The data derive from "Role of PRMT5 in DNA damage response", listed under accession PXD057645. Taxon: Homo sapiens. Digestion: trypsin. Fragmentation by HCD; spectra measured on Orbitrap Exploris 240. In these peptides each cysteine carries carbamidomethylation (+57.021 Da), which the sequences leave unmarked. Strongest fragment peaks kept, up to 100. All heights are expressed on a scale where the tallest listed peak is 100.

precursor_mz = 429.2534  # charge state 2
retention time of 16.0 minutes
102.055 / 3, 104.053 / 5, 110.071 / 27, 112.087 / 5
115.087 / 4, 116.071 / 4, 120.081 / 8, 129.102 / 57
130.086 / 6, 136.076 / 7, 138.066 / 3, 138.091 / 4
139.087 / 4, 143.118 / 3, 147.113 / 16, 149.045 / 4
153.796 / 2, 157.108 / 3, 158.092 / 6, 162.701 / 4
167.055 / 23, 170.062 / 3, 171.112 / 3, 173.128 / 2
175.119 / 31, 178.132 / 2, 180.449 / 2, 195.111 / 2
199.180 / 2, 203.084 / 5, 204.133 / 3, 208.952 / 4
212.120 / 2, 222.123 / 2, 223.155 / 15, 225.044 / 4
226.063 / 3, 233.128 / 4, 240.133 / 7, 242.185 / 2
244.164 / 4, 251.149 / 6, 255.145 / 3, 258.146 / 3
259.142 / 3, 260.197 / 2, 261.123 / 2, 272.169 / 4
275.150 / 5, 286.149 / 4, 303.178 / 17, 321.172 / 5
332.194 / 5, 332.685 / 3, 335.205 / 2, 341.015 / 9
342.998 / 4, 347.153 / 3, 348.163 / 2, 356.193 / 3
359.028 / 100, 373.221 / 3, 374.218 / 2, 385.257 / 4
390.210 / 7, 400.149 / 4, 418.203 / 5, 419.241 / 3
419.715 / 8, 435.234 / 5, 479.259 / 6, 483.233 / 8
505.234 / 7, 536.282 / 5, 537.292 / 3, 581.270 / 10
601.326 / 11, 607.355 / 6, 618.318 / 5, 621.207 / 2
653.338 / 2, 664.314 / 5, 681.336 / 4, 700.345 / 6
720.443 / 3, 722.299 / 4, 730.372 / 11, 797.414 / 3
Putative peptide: HIKFGQK (0.90)
Modified residues: none
Elemental formula: C40H64N12O9
Calculated mass: 856.4919 Da
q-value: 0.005
Species: Homo sapiens
Measured neutral mass: 856.492 Da
Order taken from the database: G5-Q6
What each peak is:
129.102,y1-H2O
110.071,Imm-H
147.113,y1
223.155,a2
120.081,Imm-F
240.133,y4++
251.149,b2
130.086,y1-NH3
607.355,y5
479.259,y4
332.194,y3
258.146,y2-NH3
356.193,b6++
720.443,y6
255.145,b4-NH3++